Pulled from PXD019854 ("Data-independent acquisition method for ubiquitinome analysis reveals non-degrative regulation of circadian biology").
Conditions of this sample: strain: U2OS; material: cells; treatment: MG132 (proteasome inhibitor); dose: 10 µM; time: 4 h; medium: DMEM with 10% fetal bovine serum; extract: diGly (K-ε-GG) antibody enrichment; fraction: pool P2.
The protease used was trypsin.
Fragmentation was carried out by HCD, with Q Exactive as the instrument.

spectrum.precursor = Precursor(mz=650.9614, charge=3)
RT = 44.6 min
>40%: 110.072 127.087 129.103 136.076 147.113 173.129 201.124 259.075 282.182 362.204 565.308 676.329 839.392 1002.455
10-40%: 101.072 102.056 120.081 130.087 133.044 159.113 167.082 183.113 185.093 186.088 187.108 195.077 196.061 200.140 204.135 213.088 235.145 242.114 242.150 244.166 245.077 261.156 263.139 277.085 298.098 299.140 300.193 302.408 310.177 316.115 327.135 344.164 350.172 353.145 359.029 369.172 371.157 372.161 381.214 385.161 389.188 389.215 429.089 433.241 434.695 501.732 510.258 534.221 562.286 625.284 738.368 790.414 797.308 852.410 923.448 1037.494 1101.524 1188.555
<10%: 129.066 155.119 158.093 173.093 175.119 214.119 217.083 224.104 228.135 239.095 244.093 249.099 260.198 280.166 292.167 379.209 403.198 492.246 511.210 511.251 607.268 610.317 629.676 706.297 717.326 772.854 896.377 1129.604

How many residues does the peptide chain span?
Its length is 16 residues.

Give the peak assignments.
Q immonium at 101.072, a1 at 102.056, H immonium at 110.072, y1-H2O at 129.103, y1-NH3 at 130.087, C(cam) immonium at 133.044, Y immonium at 136.076, y1 at 147.113, b2-CH4SO at 213.088, b2-H2O at 259.075, b2 at 277.085, y2-H2O at 292.167, y2 at 310.177, DEA internal at 316.115, b3-H2O at 372.161, IQH internal at 379.209, y3 at 381.214, M[+15.9949]IQ internal at 389.188, y4-H2O at 492.246, y4 at 510.258, HC[+57.0215]VN internal at 511.210, y5 at 625.284, y12²⁺ at 717.326, y6 at 738.368, b6-H2O at 797.308, y7 at 852.410, b7-H2O at 896.377, y8 at 923.448, y9 at 1037.494

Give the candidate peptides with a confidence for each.
EM[+15.9949]IQHC[+57.0215]VNANIDEAYK (almost certain, 99%)
Probable co-eluting peptide: ISVYYNEATGGK, 2+, precursor 651.32. Ions: b2 at 201.124, y2 at 204.135, y3 at 261.156, b3 at 300.193, y4 at 362.204, y5 at 433.241, y6 at 562.286, y7 at 676.329, y8 at 839.392, y9 at 1002.455, y10 at 1101.524, y11 at 1188.555